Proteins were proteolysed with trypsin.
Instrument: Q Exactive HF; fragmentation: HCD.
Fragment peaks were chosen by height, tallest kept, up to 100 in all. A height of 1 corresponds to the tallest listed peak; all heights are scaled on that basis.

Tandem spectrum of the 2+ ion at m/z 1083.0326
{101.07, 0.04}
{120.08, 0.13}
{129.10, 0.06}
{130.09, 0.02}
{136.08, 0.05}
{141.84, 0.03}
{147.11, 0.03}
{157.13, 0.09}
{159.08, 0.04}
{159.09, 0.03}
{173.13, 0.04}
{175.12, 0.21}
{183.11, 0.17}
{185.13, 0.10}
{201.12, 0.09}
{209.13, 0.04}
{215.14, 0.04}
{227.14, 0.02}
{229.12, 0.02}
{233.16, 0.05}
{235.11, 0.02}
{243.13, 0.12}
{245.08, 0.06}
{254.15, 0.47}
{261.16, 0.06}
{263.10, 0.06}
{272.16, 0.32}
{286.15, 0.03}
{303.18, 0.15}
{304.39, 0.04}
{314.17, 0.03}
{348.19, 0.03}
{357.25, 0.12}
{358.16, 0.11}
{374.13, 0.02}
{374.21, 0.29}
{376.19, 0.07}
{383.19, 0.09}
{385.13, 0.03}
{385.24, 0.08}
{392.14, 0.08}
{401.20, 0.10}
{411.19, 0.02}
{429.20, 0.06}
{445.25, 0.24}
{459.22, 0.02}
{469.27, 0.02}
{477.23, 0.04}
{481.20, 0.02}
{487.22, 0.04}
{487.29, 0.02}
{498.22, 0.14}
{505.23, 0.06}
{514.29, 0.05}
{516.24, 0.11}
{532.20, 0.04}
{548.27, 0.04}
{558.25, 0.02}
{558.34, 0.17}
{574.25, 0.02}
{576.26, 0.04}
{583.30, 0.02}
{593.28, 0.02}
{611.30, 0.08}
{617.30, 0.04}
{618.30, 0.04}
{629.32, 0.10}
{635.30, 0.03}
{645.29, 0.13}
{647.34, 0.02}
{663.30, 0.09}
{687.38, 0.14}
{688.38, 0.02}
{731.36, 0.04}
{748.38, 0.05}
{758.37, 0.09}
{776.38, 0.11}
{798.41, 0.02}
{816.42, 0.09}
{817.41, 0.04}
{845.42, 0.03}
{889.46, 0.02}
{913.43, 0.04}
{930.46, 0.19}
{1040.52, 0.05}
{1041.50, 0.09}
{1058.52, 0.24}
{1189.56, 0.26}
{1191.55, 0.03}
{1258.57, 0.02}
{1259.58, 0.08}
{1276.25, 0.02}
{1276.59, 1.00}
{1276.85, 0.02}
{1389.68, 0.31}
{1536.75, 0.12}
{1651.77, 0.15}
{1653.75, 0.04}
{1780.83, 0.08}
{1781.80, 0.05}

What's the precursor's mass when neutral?
The neutral mass is 2164.051 Da, from (m/z − 1.00728) × 2.

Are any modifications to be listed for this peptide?
No.

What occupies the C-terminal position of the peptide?
Arginine (R).

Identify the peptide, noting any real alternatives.
LASLEDFISMQNEELAAQR
P(correct): 99%

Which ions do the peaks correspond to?
ion	m/z
y1	175.12
y2	303.18
y3	374.21
y4	445.25
y5	558.34
y6	687.38
y7	816.42
y8	930.46
y9	1058.52
y10	1189.56
y11	1276.59
y12	1389.68
y13	1536.75
y14	1651.77
y15	1780.83
b2	185.13
b3	272.16
b4	385.24
b5	514.29
b6	629.32
b7	776.38
b8	889.46
y2-NH3	286.15
y7-H2O	798.41
y8-NH3	913.43
y9-H2O	1040.52
y9-NH3	1041.50
y11-H2O	1258.57
y11-NH3	1259.58
b3-H2O	254.15
b6-H2O	611.30
b7-H2O	758.37
a2	157.13
a4	357.25
int(AS)	159.08
int(SL-CO)	173.13
int(SL-H2O)	183.11
int(SL)	201.12
int(LE-CO)	215.14
int(FI-CO)	233.16
int(DF-CO)	235.11
int(LE)	243.13
int(ED)	245.08
int(FI)	261.16
int(DF)	263.10
int(ELA)	314.17
int(FIS)	348.19
int(LED)	358.16
int(EDF-H2O)	374.13
int(DFI)	376.19
int(EDF)	392.14
int(ASLE)	401.20
int(LEDF)	505.23
immonium Q	101.07
immonium F	120.08

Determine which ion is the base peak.
Ion y11 is the peak at m/z 1276.59: the last 11 residues (SMQNEELAAQR), charge 1+.

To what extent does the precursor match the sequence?
The error is +1.7 ppm, given a calculated m/z of 1083.0308.

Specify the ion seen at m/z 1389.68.
m/z: 1389.68 | Ion: y12 | Description: the last 12 residues (ISMQNEELAAQR), charge 1+